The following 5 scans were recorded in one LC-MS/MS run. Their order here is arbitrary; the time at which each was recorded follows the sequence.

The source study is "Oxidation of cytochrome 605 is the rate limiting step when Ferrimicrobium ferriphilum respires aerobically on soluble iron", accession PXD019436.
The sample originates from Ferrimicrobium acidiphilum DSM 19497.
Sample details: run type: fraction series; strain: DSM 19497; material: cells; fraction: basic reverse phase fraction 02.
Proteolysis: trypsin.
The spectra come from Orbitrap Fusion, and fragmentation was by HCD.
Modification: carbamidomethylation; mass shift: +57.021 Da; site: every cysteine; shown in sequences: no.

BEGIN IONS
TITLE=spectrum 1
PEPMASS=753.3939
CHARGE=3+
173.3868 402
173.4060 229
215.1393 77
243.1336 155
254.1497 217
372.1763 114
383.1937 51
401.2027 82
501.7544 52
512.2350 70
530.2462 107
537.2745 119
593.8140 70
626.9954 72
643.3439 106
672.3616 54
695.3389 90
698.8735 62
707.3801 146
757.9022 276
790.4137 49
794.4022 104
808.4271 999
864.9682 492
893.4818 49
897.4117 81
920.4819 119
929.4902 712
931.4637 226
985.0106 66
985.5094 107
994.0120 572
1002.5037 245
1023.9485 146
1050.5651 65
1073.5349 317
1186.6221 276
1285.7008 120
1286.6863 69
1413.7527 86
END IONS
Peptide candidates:
#1 ASLEEITTQVLAAHVDLYER (99%)
Interpreted peaks: 215.1393 internal IT; 243.1336 internal LE; 254.1497 b3-18; 372.1763 internal LEE; 383.1937 b4-18; 401.2027 b4; 501.7544 y8^2+; 512.2350 b5-18; 530.2462 b5; 537.2745 y9^2+; 593.8140 y10^2+; 643.3439 y11^2+; 695.3389 y5; 698.8735 y12-17^2+; 707.3801 y12^2+; 757.9022 y13^2+; 794.4022 y6; 808.4271 y14^2+; 864.9682 y15^2+; 920.4819 y16-18^2+; 929.4902 y16^2+; 931.4637 y7; 985.0106 y17-18^2+; 985.5094 y17-17^2+; 994.0120 y17^2+; 1002.5037 y8; 1050.5651 y18^2+; 1073.5349 y9; 1186.6221 y10; 1285.7008 y11; 1413.7527 y12
tR = 47.9 min

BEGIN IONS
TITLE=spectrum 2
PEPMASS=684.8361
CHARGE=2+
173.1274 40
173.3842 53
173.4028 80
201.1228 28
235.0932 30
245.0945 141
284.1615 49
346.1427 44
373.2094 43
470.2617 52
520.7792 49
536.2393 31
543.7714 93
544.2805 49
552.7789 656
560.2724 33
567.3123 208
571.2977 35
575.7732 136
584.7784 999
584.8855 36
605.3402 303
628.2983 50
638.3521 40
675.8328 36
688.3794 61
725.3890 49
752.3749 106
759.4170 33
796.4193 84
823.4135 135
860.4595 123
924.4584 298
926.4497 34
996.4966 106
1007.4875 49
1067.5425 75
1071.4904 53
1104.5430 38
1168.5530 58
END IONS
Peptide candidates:
#1 LSPM[Oxidation]TAM[Oxidation]PSFVR (99%)
Interpreted peaks: 173.1274 a2; 201.1228 b2; 245.0945 internal PM[Oxidation]; 346.1427 internal PM[Oxidation]T; 552.7789 y10-64^2+; 575.7732 y10-18^2+; 584.7784 y10^2+; 605.3402 y5; 628.2983 y11^2+; 675.8328 parent-18^2+; 688.3794 y6-64; 752.3749 y6; 759.4170 y7-64; 823.4135 y7; 860.4595 y8-64; 924.4584 y8; 1071.4904 y9; 1104.5430 y10-64; 1168.5530 y10
Likely interfering peptide: TSIAAEASAPPPEK, 2+, precursor 684.85. Ions: 373.2094 b4; 470.2617 y4; 567.3123 y5; 638.3521 y6; 796.4193 y8; 996.4966 b11; 1067.5425 y11
tR = 30.2 min

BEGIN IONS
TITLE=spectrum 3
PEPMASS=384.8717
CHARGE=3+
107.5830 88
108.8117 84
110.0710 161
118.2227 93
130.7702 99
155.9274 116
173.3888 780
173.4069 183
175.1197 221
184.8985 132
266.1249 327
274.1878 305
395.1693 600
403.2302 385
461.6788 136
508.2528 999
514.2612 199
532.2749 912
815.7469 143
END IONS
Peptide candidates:
#1 HQELIEEVR (99%)
Interpreted peaks: 110.0710 immonium H; 175.1197 y1; 266.1249 b2; 274.1878 y2; 395.1693 b3; 403.2302 y3; 508.2528 b4; 514.2612 y4-18; 532.2749 y4
tR = 27.3 min

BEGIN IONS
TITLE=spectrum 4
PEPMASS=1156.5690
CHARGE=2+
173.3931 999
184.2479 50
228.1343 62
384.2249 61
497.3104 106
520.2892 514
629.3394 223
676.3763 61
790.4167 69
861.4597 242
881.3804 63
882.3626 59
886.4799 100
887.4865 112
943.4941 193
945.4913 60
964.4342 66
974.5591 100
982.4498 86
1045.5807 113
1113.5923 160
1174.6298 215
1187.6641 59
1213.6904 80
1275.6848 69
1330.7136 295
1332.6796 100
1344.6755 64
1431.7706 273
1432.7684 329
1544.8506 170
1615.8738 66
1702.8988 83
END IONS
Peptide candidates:
#1 AFSSGCSALTGVEAIANGVPTFR (99%)
Interpreted peaks: 520.2892 y4; 676.3763 y6; 790.4167 y7; 861.4597 y8; 881.3804 b9; 964.4342 b10-18; 974.5591 y9; 1045.5807 y10; 1174.6298 y11; 1330.7136 y13; 1431.7706 y14; 1432.7684 y14 M+1; 1544.8506 y15; 1615.8738 y16; 1702.8988 y17
tR = 45.3 min

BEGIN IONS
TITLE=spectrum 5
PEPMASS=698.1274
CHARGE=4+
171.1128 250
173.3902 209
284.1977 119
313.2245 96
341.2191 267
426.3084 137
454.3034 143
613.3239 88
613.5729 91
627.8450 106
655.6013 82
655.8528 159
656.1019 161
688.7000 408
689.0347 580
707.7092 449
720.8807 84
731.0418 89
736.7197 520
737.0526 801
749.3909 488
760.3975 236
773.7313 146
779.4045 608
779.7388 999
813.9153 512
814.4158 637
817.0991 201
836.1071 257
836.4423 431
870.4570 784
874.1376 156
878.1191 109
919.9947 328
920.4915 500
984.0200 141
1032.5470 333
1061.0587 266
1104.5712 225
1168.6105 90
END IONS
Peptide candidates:
#1 AVLGLGASGPQVIEGWHGVAYDRPIAR (99%)
Interpreted peaks: 171.1128 b2; 284.1977 b3; 313.2245 a4; 341.2191 b4; 426.3084 a5; 454.3034 b5; 627.8450 y11^2+; 655.6013 y25^4+; 655.8528 y25^4+ M+1; 656.1019 y25^4+ M+2; 688.7000 y18^3+; 689.0347 y18^3+ M+1; 707.7092 y19^3+; 720.8807 y12^2+; 736.7197 y20^3+; 737.0526 y20^3+ M+1; 749.3909 y13^2+; 760.3975 y21^3+; 779.4045 y22^3+; 779.7388 y22^3+ M+1; 813.9153 y14^2+; 814.4158 y14^2+ M+1; 817.0991 y23^3+; 836.1071 y24^3+; 836.4423 y24^3+ M+1; 870.4570 y15^2+; 919.9947 y16^2+; 920.4915 y16^2+ M+1; 984.0200 y17^2+; 1032.5470 y18^2+; 1061.0587 y19^2+; 1104.5712 y20^2+; 1168.6105 y22^2+
tR = 40.4 min